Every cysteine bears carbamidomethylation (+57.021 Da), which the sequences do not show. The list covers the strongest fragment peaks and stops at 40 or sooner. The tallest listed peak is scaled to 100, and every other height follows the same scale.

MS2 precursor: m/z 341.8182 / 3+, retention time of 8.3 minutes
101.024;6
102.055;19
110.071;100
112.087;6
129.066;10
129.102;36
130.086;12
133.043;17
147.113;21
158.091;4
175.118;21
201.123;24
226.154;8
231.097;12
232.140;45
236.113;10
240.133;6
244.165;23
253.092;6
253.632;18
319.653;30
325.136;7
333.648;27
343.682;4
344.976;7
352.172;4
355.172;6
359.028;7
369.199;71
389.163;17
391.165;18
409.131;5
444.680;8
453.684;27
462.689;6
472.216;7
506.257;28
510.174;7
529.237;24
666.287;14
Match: VEECHHGR - 0.99
Precursor error: -2.4 ppm; Matched intensity: 63%; Bonds covered: 6 of 7; Measured neutral mass: 1022.433 Da; Order not fixed by the main ion series: none
Peak annotations: immonium H = 110.071; y3 = 369.199; y2 = 232.140; y4 = 506.257; y7-H2O²⁺ = 453.684; y5²⁺ = 333.648; a2 = 201.123; y1 = 175.118; immonium E = 102.055; y4²⁺ = 253.632; y6-H2O²⁺ = 389.163; immonium C(cam) = 133.043; y5 = 666.287; y5-NH3²⁺ = 325.136; y7²⁺ = 462.689; immonium R-NH3 = 112.087; y1-NH3 = 158.091; y3-NH3 = 352.172

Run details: The sample material stems from Homo sapiens. The sample: run type: fraction series; strain: HCCLM3; material: cells; health: hepatocellular carcinoma; method: Q Exactive, data-dependent LC-MS/MS. MS/MS fragmentation: HCD.